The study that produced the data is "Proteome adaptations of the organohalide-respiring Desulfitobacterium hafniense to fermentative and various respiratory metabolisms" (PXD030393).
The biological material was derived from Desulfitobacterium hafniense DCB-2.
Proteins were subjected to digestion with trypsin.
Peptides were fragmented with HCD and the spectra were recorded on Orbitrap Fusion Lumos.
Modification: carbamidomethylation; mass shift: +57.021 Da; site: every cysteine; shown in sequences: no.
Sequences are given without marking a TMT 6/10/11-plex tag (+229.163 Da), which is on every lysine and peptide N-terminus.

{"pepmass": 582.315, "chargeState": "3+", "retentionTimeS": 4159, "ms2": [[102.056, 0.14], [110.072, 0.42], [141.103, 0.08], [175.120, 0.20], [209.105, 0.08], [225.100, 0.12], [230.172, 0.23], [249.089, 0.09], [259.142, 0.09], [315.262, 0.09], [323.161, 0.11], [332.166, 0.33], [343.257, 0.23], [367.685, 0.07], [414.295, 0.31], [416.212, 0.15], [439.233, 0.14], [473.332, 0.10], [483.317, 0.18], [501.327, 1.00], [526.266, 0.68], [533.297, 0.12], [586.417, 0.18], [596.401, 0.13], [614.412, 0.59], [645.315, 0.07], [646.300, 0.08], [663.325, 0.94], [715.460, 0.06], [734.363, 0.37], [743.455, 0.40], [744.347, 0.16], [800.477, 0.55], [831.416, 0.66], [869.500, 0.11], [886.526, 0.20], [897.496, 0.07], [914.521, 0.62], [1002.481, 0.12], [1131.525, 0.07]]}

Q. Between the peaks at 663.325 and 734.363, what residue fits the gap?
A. The two peaks differ by 71.038; this matches alanine (A), residue mass 71.037.

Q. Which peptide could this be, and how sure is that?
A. LASIEGNPAHSYTR
Assignment confidence: 99%

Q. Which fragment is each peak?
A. {"y1": 175.120, "y3": 439.233, "y4": 526.266, "y5": 663.325, "y5^2": 332.166, "y6": 734.363, "y6^2": 367.685, "y7": 831.416, "y7^2": 416.212, "y9": 1002.481, "y10": 1131.525, "b1": 343.257, "b2": 414.295, "b3": 501.327, "b4": 614.412, "b5": 743.455, "b6": 800.477, "b7": 914.521, "y2-17": 259.142, "y5-18": 645.315, "y5-17": 646.300, "y5-18^2": 323.161, "b3-18": 483.317, "b4-18": 596.401, "b7-17": 897.496, "a1": 315.262, "a3": 473.332, "a4": 586.417, "a5": 715.460, "a7": 886.526, "AH internal": 209.105, "HS internal": 225.100, "imm(E)": 102.056, "imm(H)": 110.072, "intact tag": 230.172}

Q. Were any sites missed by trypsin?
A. Zero.

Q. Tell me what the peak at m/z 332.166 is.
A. m/z 332.166 is identified as y5^2, representing the last 5 residues (HSYTR), charge 2+.

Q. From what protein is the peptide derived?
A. Nitrate reductase (Dhaf_0550, B8FUX1), residues 28 to 41.

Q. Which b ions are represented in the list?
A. b1, b2, b3, b4, b5, b6 and b7.